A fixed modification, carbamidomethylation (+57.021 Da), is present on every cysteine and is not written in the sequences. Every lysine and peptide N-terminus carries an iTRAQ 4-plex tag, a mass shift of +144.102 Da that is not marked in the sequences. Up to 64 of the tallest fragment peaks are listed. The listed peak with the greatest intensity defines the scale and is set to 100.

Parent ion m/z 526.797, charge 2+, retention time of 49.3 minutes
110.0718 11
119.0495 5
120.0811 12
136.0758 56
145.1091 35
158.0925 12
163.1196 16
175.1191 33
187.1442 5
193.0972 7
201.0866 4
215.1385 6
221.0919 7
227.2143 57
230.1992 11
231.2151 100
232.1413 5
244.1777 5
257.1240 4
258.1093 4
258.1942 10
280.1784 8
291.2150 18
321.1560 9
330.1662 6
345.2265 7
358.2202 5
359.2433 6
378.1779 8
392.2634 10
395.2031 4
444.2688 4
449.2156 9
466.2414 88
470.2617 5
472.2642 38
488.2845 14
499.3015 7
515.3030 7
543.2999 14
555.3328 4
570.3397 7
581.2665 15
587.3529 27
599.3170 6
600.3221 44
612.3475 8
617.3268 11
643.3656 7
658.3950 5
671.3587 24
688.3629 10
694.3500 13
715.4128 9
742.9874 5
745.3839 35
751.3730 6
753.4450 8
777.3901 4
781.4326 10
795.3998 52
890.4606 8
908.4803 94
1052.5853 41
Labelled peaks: y1+ +R = 175.1191 | y3+ +GY = 395.2031 | y4+ +A = 466.2414 | y5+ +D = 581.2665 | y6+ +L = 694.3500 | y7+ +T = 795.3998 | b1+ +L = 258.1942 | b2+ +T = 359.2433 | b4+ +LD = 587.3529 | b5+ +A = 658.3950 | b6+ +G = 715.4128 | y1-NH3+ = 158.0925 | y2-NH3+ = 321.1560 | y3-NH3+ = 378.1779 | y4-NH3+ = 449.2156 | y7-H2O+ = 777.3901 | a1+ = 230.1992 | precursor+ = 1052.5853 | internal TLD = 330.1662 | imm(Y) = 136.0758 | whole tag = 145.1091
Call: LTLDAGYR
Est. probability: 0.99
PTMs: only the fixed ones | Elemental formula: C44[13C]3H77N12[15N]O14 | Bond coverage: 7 of 7 | Neutral mass: 1051.579 Da

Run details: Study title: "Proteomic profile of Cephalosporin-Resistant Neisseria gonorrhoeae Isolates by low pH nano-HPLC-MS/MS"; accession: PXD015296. Taxon: Neisseria gonorrhoeae. The study compares the whole-cell proteomes of three extended-spectrum cephalosporin-resistant Neisseria gonorrhoeae clinical isolates with the susceptible reference strain ATCC 49226 to explore resistance mechanisms. All four strains were labelled with iTRAQ 4plex, mixed, and fractionated by high-pH reversed-phase chromatography before low-pH nano-LC-MS/MS. Experimental condition: material: cells; medium: GC agar; time: 20 h growth; extract: whole-cell lysate, tryptic peptides; itraq channels: reference strain ATCC 49226 (114) and three cephalosporin-resistant clinical isolates (115, 116, 117). The proteins were cleaved with trypsin. MS used: Q Exactive.